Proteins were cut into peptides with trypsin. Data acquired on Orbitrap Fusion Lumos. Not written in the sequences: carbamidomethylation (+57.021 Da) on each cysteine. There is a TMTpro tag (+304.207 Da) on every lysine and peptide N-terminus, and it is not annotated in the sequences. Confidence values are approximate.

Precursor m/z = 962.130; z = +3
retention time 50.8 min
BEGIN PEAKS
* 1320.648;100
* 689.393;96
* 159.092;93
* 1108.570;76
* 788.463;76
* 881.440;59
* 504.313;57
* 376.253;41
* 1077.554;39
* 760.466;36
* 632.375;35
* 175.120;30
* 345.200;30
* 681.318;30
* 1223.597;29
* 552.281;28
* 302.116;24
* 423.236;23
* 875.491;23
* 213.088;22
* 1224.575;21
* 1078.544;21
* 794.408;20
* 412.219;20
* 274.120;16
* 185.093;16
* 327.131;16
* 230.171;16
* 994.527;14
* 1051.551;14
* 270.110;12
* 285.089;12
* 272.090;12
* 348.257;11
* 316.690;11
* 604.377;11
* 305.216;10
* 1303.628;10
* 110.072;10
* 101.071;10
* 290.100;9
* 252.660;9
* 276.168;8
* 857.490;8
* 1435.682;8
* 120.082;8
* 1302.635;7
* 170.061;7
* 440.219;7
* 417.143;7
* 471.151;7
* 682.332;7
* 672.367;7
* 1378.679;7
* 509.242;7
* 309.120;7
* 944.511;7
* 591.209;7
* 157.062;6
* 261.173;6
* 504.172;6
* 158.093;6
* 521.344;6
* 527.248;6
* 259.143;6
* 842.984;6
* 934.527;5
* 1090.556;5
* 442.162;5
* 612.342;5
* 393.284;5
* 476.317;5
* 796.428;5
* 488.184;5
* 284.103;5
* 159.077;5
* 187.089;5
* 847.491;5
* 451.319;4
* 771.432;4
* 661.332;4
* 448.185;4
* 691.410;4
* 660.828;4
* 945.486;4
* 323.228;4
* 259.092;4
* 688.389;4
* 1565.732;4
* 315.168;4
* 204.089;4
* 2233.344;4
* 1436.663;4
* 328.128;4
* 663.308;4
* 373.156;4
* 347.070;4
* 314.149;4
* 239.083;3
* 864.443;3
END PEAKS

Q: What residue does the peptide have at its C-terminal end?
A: R = arginine.

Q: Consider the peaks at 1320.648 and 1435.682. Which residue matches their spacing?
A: Observed 115.034, residue mass 115.027, matched to aspartate (D).

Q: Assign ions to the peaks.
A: [(101.07, "imm Q"), (120.08, "imm F"), (158.09, "y1-NH3"), (159.09, "imm W"), (175.12, "y1"), (185.09, "internal DP-CO"), (213.09, "internal DP"), (259.09, "internal EE"), (259.14, "y2-NH3"), (270.11, "internal PDG"), (272.09, "internal SSD-H2O"), (274.12, "internal DW-CO"), (276.17, "y2"), (290.10, "internal SSD"), (302.12, "internal DW"), (305.22, "whole tag"), (314.15, "internal QQG"), (315.17, "internal GGLS"), (327.13, "internal PDGG"), (348.26, "a1"), (376.25, "b1"), (417.14, "internal DWD"), (423.24, "y3"), (440.22, "internal PDGGL"), (476.32, "a2"), (488.18, "internal DWDA"), (504.17, "internal SDWD"), (504.31, "b2"), (527.25, "internal PDGGLS"), (552.28, "y4"), (604.38, "a3"), (632.38, "b3"), (660.83, "y12++"), (661.33, "y12++ isotope"), (663.31, "y5-H2O"), (672.37, "b4-NH3"), (681.32, "y5"), (689.39, "b4"), (760.47, "a5"), (771.43, "b5-NH3"), (788.46, "b5"), (794.41, "y6"), (857.49, "b6-H2O"), (875.49, "b6"), (881.44, "y7"), (944.51, "b7-H2O"), (994.53, "y8"), (1051.55, "y9"), (1077.55, "b8"), (1090.56, "y10-H2O"), (1108.57, "y10"), (1223.60, "y11"), (1302.64, "y12-H2O"), (1303.63, "y12-NH3"), (1320.65, "y12"), (1435.68, "y13")]

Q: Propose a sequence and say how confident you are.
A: AQQGVSSDWDADPDGGLSLEEFTR
P(correct): 0.99
Next best: none found

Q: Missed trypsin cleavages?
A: Count: 0.

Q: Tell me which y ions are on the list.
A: y1, y2, y3, y4, y5, y6, y7, y8, y9, y10, y11, y12 and y13.

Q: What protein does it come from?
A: Mitochondrial adenyl nucleotide antiporter SLC25A23 (Slc25a23, Q6GQS1), residues 49 to 72.

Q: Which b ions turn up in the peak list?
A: b1, b2, b3, b4, b5, b6 and b8.